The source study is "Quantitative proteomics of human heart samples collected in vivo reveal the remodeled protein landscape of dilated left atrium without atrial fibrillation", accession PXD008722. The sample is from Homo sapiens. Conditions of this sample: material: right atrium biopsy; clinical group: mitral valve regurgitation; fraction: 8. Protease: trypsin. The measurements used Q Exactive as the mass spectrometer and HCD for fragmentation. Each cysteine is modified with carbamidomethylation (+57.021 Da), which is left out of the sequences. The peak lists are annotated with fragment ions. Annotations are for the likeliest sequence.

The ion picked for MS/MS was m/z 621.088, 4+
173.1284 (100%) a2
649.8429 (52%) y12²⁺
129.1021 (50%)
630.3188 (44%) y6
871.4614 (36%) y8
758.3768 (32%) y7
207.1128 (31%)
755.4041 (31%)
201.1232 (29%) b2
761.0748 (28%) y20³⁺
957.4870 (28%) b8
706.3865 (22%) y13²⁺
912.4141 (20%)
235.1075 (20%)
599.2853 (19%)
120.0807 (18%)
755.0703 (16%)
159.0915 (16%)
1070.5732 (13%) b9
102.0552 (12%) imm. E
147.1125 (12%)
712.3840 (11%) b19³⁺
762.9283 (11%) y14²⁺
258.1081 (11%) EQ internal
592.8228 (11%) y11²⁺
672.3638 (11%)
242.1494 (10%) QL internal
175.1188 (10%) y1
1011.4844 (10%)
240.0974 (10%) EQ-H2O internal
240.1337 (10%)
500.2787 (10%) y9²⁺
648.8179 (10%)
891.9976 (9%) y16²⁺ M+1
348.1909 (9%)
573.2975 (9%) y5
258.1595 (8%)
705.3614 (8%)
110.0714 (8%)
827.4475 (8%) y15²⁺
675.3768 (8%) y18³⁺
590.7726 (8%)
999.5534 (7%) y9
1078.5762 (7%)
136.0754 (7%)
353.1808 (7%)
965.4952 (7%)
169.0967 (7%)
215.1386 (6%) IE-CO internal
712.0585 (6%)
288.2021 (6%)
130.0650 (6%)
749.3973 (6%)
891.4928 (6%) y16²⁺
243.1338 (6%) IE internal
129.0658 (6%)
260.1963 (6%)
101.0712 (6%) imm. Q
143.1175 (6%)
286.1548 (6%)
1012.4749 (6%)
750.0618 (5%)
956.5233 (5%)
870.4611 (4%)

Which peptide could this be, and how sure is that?
1. SIEQLEKELLNGQKLQGPETAR: 99%

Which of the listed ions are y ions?
y1, y5, y6, y7, y8, y9, y11, y12, y13, y14, y15, y16, y18 and y20.

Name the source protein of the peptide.
Glycerol-3-phosphate dehydrogenase [NAD(+)], cytoplasmic (GPD1, P21695), residues 283 to 304.

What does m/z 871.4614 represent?
For m/z 871.4614, the assignment is y8: the last 8 residues (LQGPETAR), charge 1+.